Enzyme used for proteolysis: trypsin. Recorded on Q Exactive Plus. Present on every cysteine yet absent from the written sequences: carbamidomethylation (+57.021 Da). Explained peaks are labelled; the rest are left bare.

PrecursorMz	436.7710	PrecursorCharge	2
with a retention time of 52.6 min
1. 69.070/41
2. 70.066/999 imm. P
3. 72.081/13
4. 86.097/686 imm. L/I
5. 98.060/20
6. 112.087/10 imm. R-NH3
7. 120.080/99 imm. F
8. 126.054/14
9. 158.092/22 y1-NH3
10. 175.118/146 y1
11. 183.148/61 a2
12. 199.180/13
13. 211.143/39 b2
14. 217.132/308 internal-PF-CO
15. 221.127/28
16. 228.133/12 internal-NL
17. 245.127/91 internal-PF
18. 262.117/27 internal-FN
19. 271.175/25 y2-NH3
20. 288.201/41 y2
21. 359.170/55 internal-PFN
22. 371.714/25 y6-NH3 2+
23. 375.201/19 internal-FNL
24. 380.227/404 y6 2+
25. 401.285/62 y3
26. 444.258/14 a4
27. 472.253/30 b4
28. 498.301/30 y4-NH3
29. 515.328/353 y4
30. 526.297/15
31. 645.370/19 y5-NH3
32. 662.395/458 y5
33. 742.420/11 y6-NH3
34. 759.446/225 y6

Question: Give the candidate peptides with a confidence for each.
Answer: IPFNLLR (confidence 0.99)